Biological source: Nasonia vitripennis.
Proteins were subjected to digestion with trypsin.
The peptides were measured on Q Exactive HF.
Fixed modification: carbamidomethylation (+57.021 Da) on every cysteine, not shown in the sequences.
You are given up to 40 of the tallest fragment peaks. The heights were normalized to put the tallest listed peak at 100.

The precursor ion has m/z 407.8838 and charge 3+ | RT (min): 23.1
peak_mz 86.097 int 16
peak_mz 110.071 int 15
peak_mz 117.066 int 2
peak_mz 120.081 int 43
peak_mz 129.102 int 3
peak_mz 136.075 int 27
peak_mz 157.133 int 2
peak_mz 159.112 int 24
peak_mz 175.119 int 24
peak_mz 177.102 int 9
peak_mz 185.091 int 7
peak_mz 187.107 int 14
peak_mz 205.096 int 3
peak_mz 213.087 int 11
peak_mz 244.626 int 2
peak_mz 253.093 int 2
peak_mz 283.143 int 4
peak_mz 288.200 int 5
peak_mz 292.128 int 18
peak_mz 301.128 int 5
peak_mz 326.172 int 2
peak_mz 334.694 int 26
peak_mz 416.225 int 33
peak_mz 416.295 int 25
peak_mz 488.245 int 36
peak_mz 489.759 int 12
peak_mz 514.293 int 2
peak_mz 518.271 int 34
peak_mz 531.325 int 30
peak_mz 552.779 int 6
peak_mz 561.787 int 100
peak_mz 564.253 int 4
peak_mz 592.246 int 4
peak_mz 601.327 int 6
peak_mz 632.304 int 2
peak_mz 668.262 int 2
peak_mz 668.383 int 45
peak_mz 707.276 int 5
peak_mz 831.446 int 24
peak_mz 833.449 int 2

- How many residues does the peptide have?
  A total of 10 residues.

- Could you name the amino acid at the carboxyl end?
  That is arginine (R).

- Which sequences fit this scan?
  VSGFYHDKLR
Confidence: firm
Other contenders: none found

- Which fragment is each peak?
  - y1, 175.119
- y2, 288.200
- y3, 416.295
- y4, 531.325
- y5, 668.383
- y5²⁺, 334.694
- y6, 831.446
- y6²⁺, 416.225
- y7²⁺, 489.759
- y8²⁺, 518.271
- y9²⁺, 561.787
- b2, 187.107
- y4-NH3, 514.293
- y9-H2O²⁺, 552.779
- a2, 159.112
- internal-GF-CO, 177.102
- internal-GF, 205.096
- internal-HD, 253.093
- internal-SGF, 292.128
- internal-YH, 301.128
- immonium L/I, 86.097
- immonium H, 110.071
- immonium F, 120.081
- immonium Y, 136.075

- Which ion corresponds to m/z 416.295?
  Ion y3 is the peak at m/z 416.295: the last 3 residues (KLR), charge 1+.